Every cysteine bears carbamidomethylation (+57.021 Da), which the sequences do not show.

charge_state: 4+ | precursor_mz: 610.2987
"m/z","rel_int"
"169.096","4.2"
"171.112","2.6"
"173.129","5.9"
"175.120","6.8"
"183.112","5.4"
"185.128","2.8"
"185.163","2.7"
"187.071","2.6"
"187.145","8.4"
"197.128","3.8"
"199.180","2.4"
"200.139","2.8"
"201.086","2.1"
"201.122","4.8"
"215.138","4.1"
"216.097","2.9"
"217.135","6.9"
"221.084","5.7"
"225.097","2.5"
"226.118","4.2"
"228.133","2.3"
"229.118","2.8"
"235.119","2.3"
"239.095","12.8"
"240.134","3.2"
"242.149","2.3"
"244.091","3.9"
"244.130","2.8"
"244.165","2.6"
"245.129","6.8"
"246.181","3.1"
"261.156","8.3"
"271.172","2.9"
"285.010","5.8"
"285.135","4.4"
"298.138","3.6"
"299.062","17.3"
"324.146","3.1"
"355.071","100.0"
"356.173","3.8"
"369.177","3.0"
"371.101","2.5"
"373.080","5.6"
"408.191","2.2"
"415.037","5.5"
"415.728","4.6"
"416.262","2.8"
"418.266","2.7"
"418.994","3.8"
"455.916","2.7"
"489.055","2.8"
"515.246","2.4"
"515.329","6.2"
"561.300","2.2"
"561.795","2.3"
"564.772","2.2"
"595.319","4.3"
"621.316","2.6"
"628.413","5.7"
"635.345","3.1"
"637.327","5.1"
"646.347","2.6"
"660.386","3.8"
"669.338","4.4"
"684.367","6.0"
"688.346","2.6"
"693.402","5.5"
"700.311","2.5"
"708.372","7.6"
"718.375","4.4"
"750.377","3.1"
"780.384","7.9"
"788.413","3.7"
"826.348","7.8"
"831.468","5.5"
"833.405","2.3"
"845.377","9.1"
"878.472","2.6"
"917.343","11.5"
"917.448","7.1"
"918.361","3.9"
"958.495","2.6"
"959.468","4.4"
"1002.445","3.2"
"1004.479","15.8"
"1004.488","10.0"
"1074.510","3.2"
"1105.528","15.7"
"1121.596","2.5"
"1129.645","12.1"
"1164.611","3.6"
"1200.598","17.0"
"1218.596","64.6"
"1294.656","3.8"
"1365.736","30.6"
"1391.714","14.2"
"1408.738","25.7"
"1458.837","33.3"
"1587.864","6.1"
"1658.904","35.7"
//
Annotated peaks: 201.122 is y4-NH3²⁺, 216.097 is a3, 244.091 is b3, 246.181 is y2, 415.728 is y7²⁺, 418.266 is y4, 561.300 is y13³⁺, 693.402 is y6, 700.311 is b7, 917.343 is b9, 1002.445 is b17-NH3²⁺, 1164.611 is y9, 1294.656 is y10-NH3, 1391.714 is y11-NH3, 1408.738 is y11
Candidate peptides:
#1 GGEAFHTGCIPFYK[+43.0058]HFQTAVK (low, 40%)
#2 something unlisted (low, 60%)

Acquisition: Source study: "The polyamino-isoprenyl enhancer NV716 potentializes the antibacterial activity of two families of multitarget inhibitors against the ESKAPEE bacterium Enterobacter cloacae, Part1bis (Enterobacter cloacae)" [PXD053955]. Species: Enterobacter cloacae. Conditions of this sample: strain: ATCC 23355; material: cell lysate; extract: streptavidin enrichment of click-labelled proteins. The proteins were cleaved with trypsin. Instrument for these spectra: Q Exactive Plus. Multiply charged fragments may be listed at their singly charged m/z, since the data were charge-deconvoluted.